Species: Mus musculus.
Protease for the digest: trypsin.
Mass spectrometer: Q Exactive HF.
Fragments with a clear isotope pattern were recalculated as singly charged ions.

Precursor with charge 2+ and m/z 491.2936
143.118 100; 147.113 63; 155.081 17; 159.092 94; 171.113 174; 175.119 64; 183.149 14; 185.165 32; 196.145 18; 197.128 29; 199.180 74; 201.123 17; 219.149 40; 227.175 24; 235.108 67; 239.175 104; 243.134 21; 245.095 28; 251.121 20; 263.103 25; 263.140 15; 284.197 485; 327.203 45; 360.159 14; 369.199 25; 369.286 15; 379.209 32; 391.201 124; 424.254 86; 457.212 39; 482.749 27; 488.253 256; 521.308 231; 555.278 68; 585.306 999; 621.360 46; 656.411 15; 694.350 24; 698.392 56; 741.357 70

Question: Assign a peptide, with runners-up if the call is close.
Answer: GLLLPPPM(ox)K
How sure: 0.99

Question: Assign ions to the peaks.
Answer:
y1+: 147.11
y3+: 391.20
y4+: 488.25
y5+: 585.31
y6+: 698.39
b2+: 171.11
b3+: 284.20
y3-CH4SO+: 327.20
y4-CH4SO+: 424.25
y5-CH4SO+: 521.31
a2+: 143.12
int. LL-CO: 199.18
int. LL: 227.18
int. PM(ox): 245.10

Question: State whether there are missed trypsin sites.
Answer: There are none.

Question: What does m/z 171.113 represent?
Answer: mz=171.113; ion=b2+; description=the first 2 residues (GL), charge 1+